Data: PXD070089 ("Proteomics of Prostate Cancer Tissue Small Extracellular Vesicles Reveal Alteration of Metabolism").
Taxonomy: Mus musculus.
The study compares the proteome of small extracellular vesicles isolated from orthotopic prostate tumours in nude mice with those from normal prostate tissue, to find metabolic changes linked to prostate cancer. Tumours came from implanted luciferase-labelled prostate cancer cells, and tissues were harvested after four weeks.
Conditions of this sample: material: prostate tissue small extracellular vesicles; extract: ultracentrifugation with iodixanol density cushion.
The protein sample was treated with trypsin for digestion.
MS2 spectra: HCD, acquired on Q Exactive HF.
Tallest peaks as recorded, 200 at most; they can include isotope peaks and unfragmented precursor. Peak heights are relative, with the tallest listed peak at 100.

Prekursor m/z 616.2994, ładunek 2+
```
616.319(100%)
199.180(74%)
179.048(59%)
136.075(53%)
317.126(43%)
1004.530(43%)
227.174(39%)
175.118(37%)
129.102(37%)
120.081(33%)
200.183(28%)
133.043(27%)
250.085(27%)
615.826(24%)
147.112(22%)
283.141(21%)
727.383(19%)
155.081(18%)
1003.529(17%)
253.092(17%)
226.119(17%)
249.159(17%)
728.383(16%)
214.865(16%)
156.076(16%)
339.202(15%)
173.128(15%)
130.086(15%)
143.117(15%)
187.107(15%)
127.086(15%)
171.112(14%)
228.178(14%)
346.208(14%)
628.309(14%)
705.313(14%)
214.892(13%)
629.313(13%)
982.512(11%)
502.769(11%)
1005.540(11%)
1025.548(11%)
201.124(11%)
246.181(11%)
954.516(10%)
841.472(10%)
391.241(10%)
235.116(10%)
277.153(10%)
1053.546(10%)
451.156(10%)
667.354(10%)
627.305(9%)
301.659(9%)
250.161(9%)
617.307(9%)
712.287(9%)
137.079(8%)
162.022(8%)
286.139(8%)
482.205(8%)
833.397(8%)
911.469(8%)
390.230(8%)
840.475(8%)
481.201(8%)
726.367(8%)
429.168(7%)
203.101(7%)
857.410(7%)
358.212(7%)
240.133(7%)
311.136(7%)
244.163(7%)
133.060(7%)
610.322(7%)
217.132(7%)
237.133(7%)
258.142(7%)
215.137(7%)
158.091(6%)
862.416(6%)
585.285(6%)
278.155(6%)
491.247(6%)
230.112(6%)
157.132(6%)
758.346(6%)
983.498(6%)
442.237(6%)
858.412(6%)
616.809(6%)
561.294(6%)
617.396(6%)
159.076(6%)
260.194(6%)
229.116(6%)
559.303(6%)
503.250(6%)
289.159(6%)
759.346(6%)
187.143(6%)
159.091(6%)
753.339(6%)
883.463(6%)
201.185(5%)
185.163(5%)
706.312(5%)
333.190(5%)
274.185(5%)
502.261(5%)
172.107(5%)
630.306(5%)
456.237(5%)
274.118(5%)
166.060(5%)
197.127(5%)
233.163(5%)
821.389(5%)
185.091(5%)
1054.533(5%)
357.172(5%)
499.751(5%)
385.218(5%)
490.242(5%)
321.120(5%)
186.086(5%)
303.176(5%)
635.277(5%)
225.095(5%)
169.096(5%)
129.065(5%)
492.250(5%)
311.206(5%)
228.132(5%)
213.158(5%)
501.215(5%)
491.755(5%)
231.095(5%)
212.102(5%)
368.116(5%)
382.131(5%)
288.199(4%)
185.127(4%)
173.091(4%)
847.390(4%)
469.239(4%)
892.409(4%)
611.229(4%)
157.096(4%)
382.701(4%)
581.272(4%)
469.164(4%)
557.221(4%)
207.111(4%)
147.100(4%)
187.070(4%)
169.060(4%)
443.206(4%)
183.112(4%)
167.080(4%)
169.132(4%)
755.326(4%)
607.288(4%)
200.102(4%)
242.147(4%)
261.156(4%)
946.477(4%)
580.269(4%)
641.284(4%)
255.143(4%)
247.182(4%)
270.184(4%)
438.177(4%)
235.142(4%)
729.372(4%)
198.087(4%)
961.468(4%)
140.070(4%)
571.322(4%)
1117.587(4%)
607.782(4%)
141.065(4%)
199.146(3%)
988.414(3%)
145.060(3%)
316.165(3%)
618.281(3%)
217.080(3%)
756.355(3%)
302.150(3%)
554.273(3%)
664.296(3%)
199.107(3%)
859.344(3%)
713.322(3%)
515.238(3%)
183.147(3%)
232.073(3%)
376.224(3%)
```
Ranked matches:
  IRDPQGPFAAC(+57.02) (65%)
  anything else (35%)
Neutral mass: 1230.584 Da
Fragment matches:
y1	179.048
imm. F	120.081
imm. C(cam)	133.043
y2	250.085
b9	982.512
a10	1025.548
a9	954.516
b10	1053.546
b6	667.354
b8	911.469
b5	610.322
b8++	456.237
b3	385.218
y3	321.120
b9++	491.755
y8	847.390
b7++	382.701
precursor-H2O++	607.288
precursor-NH3++	607.782
y2-H2O	232.073